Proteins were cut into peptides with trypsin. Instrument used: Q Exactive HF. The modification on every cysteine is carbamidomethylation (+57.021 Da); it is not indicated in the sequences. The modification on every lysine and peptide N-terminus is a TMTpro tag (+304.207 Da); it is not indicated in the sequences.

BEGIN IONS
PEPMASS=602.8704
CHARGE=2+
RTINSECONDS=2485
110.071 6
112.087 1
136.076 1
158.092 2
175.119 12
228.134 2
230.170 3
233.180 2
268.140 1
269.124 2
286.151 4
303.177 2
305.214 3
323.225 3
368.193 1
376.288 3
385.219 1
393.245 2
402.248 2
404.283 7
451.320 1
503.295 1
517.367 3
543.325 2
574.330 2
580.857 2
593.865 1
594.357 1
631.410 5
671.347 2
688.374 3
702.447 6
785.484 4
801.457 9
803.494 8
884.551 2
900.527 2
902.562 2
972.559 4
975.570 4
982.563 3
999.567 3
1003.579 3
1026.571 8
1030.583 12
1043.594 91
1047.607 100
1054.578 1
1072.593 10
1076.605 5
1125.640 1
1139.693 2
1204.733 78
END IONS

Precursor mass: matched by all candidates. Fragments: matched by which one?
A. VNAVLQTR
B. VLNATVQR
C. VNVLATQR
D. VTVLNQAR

Answer: B
Count the b and y ions that match: 3 for A, 13 for B, 5 for C and 3 for D.

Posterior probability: 0.99
Marked peaks:
m/z 175.119: y1+
m/z 303.177: y2+
m/z 402.248: y3+
m/z 503.295: y4+
m/z 574.330: y5+
m/z 688.374: y6+
m/z 801.457: y7+
m/z 404.283: b1+
m/z 517.367: b2+
m/z 631.410: b3+
m/z 702.447: b4+
m/z 803.494: b5+
m/z 902.562: b6+
m/z 158.092: y1-NH3+
m/z 286.151: y2-NH3+
m/z 385.219: y3-NH3+
m/z 671.347: y6-NH3+
m/z 785.484: b5-H2O+
m/z 884.551: b6-H2O+
m/z 376.288: a1+
m/z 593.865: prec-H2O++
m/z 594.357: prec-NH3++
m/z 1204.733: prec+
m/z 112.087: immonium R-NH3
m/z 305.214: whole tag